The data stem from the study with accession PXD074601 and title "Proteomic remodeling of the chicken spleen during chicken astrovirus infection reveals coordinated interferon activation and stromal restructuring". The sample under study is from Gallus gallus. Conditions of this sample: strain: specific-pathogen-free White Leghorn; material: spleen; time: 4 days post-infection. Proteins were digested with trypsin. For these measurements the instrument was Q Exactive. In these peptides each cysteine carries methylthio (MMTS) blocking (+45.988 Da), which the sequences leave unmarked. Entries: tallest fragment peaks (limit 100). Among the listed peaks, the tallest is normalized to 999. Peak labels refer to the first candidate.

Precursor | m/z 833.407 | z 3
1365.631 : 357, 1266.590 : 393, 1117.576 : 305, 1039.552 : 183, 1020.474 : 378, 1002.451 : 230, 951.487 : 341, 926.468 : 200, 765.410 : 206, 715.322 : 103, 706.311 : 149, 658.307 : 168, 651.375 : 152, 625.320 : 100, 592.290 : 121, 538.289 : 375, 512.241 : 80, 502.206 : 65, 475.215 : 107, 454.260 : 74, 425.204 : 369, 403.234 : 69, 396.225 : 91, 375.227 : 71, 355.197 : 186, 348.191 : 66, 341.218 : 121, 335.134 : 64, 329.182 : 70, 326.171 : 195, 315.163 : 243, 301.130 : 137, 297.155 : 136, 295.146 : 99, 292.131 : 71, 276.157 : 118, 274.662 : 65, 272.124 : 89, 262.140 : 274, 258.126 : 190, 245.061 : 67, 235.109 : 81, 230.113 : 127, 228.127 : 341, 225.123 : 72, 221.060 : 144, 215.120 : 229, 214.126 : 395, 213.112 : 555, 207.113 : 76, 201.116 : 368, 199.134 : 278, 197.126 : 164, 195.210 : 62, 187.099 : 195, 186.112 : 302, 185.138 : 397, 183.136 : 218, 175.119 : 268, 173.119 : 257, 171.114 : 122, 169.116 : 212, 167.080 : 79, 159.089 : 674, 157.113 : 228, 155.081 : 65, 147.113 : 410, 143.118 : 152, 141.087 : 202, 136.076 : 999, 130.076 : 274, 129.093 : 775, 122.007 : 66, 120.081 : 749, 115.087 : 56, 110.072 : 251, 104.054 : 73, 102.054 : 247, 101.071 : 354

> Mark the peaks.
{"147.113": "y1", "262.140": "y2", "425.204": "y3", "538.289": "y4", "651.375": "y5", "765.410": "y6", "951.487": "y7", "1266.590": "y10", "315.163": "b3", "658.307": "b6", "1020.474": "b9", "297.155": "b3-H2O", "396.225": "b4-H2O", "1002.451": "b9-H2O", "341.218": "int NIL", "101.071": "imm. Q", "102.054": "imm. E", "136.076": "imm. Y", "159.089": "imm. W"}

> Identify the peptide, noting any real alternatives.
VNTVEDYQAIVDAEWNILYDK
Match probability: 99%

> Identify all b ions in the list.
b3, b6 and b9.

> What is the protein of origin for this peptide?
T-complex protein 1 subunit eta (CCT7, Q5ZJK8), residues 257 to 277.